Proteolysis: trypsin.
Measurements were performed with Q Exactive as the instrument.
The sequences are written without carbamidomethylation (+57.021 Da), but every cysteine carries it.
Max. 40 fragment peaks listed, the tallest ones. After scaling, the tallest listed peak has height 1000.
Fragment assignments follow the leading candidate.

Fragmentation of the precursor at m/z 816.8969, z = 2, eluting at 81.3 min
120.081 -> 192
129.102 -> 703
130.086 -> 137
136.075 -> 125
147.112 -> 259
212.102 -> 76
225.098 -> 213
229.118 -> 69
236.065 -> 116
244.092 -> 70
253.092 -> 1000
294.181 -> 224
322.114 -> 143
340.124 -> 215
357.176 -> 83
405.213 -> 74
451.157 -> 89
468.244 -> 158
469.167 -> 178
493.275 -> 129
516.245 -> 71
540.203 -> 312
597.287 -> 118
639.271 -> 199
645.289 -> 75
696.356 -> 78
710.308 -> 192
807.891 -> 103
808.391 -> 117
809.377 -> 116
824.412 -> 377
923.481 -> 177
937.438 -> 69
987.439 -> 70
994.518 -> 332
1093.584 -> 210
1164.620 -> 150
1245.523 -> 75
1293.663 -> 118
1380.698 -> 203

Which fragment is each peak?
{"Imm-F": 120.081, "y1-H2O": 129.102, "y1-NH3": 130.086, "y1": 147.112, "a2": 225.098, "internal VE": 229.118, "b2": 253.092, "y2": 294.181, "b3-H2O": 322.114, "b3": 340.124, "internal GAVE": 357.176, "b4-H2O": 451.157, "y4": 468.244, "b4": 469.167, "b5": 540.203, "y5": 597.287, "b6": 639.271, "y6": 696.356, "b7": 710.308, "parent-H2O^2": 807.891, "parent-H2O^2 13C": 808.391, "b8": 809.377, "y8": 824.412, "y9": 923.481, "b10": 937.438, "y10": 994.518, "y11": 1093.584, "y12": 1164.620, "y13": 1293.663, "y14": 1380.698}

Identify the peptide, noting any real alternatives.
DHSEAVAVGAVESSFK
Confidence: 0.99

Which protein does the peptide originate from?
Pyruvate kinase (PKM, A0A671VPU6), residues 472 to 487.